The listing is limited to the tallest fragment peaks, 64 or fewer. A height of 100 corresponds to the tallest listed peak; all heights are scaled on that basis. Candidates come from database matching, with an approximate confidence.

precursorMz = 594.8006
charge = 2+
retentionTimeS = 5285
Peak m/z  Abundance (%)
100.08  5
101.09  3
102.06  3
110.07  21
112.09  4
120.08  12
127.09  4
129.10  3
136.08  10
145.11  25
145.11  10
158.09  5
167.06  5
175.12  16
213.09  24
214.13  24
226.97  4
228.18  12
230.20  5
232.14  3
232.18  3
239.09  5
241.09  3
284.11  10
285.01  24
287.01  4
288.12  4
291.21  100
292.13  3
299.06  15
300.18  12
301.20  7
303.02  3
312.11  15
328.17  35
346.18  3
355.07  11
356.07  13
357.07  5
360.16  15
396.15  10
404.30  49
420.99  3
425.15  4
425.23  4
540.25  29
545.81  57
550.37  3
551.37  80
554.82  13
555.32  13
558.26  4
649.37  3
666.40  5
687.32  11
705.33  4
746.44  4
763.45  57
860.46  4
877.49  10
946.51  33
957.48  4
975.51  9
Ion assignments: y1 at 291.21, y2 at 404.30, y3 at 551.37, y4 at 666.40, y5 at 763.45, y6 at 877.49, b1 at 312.11, y4-NH3 at 649.37, y6-NH3 at 860.46, b2-H3PO4 at 328.17, b3-H3PO4 at 425.23, b4-H3PO4 at 540.25, b5-H3PO4 at 687.32, a1 at 284.11, parent-H3PO4++ at 545.81, int(PD) at 213.09, int(PDF) at 360.16, imm F at 120.08, cleaved tag at 145.11
Suggested sequence: [iTRAQ4plex]-S[Phospho]NPDFLK[iTRAQ4plex] (firm)
Modifications: an iTRAQ 4-plex tag on the N-terminus, phosphorylation on S1 and an iTRAQ 4-plex tag on K7; Monoisotopic mass: 1187.5831 Da; Bond coverage: 6 of 6; Protein's organism: Mus musculus; Observed mass: 1187.587 Da

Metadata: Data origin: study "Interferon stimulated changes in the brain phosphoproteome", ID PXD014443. This sample is of Mus musculus origin. Recorded for this sample: material: primary astrocytes; extract: singly phosphorylated peptides; fraction: 2. The proteins had been digested by trypsin. The instrument was Q Exactive.